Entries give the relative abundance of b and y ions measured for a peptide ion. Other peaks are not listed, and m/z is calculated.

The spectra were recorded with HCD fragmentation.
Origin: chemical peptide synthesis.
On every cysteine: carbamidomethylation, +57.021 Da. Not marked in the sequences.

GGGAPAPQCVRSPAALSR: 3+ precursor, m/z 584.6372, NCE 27
172.072	100	b3
243.109	90	b4
411.199	20	b6
671.356	250	y12++
706.875	60	y13++
755.401	999	y14++

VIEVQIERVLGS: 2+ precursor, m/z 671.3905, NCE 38
106.050	50	y1
163.071	80	y2
213.160	999	b2
276.155	30	y3
342.202	579	b3
441.271	60	b4
484.282	50	b8++
531.325	190	y5
569.329	30	b5
660.367	290	y6
682.413	10	b6
773.452	420	y7
901.510	569	y8
967.557	170	b8
1000.579	420	y9
1066.625	60	b9
1129.621	579	y10
1179.710	10	b10
1242.705	40	y11

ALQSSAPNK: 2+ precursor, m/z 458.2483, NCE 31
147.113	140	y1
185.128	310	b2
258.642	20	y5++
261.156	70	y2
313.187	50	b3
358.208	999	y3
366.188	20	y7++
429.246	170	y4
516.278	210	y5
603.310	799	y6
731.368	559	y7

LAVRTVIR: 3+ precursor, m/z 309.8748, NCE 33
175.119	589	y1
185.128	20	b2
271.176	80	b5++
288.203	100	y2
322.714	40	y5++
372.248	300	y6++
387.271	90	y3
407.767	999	y7++
488.319	420	y4
640.414	120	b6

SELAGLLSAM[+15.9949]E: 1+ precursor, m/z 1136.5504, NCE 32
217.082	230	b2
295.096	789	y2
330.166	470	b3
366.133	330	y3
401.203	100	b4
453.165	240	y4
458.225	529	b5
566.249	420	y5
571.309	999	b6
684.393	220	b7
807.392	100	y8
920.476	100	y9

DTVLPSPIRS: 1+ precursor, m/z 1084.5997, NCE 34
217.082	40	b2
262.151	40	y2
316.150	210	b3
429.234	90	b4
472.288	110	y4
526.287	20	b5
559.320	20	y5
656.373	170	y6
710.372	10	b7
769.457	80	y7
868.525	40	y8
969.573	999	y9
979.557	170	b9

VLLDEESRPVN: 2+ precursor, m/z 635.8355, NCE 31
133.061	60	y1
213.160	619	b2
329.182	170	y3
572.315	250	y5
701.358	220	y6
830.400	470	y7
942.489	110	b8
945.427	889	y8
1058.511	999	y9
1171.595	150	y10

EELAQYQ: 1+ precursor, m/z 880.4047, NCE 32
147.076	715	y1
259.092	999	b2
310.140	863	y2
372.177	666	b3
438.198	148	y3
443.214	358	b4
571.272	148	b5

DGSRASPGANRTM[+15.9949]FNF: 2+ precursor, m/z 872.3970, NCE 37
166.086	143	y1
173.056	214	b2
260.088	214	b3
280.129	428	y2
416.189	642	b4
427.198	143	y3
457.210	143	b10++
487.226	214	b5
535.260	571	b11++
574.258	999	b6
728.332	285	b8
732.836	71	b14++
799.369	714	b9
814.884	642	y15++
831.382	785	y6
913.412	428	b10
1170.561	214	b12

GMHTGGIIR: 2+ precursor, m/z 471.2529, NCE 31
175.119	170	y1
189.069	20	b2
288.203	20	y2
326.128	280	b3
377.222	699	y7++
427.176	70	b4
442.742	40	y8++
458.309	70	y4
515.330	599	y5
541.219	20	b6
616.378	999	y6
654.303	30	b7
753.437	210	y7

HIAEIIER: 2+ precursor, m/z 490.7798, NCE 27
175.119	80	y1
251.150	649	b2
322.187	30	b3
417.246	30	y3
451.230	30	b4
530.330	70	y4
564.314	20	b5
659.372	80	y5
677.398	20	b6
730.409	999	y6
806.441	20	b7
843.493	250	y7

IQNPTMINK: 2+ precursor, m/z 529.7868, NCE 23
147.113	110	y1
242.150	649	b2
261.156	60	y2
352.194	20	y6++
356.193	200	b3
374.240	40	y3
409.215	30	y7++
473.245	110	y8++
505.280	30	y4
606.328	20	y5
703.381	460	y6
798.418	80	b7
817.424	999	y7
945.482	40	y8

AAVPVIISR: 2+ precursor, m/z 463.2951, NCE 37
143.081	190	b2
175.119	100	y1
242.150	30	b3
262.151	50	y2
342.724	130	y6++
375.235	150	y3
488.319	659	y4
587.388	340	y5
684.440	999	y6
783.509	30	y7

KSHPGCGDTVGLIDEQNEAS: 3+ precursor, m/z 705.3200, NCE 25
106.050	170	y1
177.087	270	y2
353.193	120	b3
420.173	60	y4
470.701	110	b9++
520.235	280	b10++
548.746	110	b11++
605.288	819	b12++
661.830	569	b13++
719.343	260	b14++
783.865	310	b15++
847.894	619	b16++
904.915	659	b17++
969.437	999	b18++
1004.955	280	b19++
1039.463	70	b10
1075.490	90	y10